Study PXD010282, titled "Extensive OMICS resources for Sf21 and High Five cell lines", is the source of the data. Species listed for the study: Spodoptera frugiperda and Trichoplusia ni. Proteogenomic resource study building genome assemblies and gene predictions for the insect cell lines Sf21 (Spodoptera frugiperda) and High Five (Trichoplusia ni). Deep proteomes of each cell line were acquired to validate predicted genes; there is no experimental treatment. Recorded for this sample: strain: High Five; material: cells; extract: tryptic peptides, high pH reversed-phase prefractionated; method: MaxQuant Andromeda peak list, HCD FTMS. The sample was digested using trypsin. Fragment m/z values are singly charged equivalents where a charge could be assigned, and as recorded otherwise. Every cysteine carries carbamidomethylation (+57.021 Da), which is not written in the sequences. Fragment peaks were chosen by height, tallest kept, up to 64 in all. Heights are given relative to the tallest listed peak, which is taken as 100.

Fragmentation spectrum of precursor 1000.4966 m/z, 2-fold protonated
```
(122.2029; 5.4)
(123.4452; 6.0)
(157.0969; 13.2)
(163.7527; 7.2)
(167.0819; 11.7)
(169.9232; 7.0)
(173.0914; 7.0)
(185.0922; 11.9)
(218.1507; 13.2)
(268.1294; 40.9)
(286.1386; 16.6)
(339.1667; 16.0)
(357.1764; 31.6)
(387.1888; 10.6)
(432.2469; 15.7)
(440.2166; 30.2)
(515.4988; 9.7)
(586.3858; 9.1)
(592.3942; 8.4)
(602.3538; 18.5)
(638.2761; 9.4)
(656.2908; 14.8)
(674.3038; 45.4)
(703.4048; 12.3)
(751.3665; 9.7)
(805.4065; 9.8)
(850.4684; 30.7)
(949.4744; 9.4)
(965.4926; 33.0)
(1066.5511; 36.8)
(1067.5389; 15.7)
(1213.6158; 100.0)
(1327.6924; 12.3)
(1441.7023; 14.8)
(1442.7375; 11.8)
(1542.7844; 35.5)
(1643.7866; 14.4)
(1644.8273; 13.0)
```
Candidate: PSTATTDIFTDFTGLDVAK
P(correct): 0.99
Runners-up: nothing close
Mods: none
Error: +0.0 ppm
Backbone bonds with an ion: 14 of 18
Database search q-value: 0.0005
Order not shown by the fragments: P1-S2, G14-L15, D16-V17, A18-K19
Peak assignments: a2 (157.0969), b2-H2O (167.0819), int. TA (173.0914), b2 (185.0922), y2 (218.1507), b3-H2O (268.1294), b3 (286.1386), b4-H2O (339.1667), b4 (357.1764), int. TGLD (387.1888), y4 (432.2469), b5-H2O (440.2166), y6 (602.3538), b7-H2O (656.2908), b7 (674.3038), y7 (703.4048), y8 (850.4684), y9 (965.4926), y10 (1066.5511), y11 (1213.6158), y13 (1441.7023), y14 (1542.7844), y15 (1643.7866)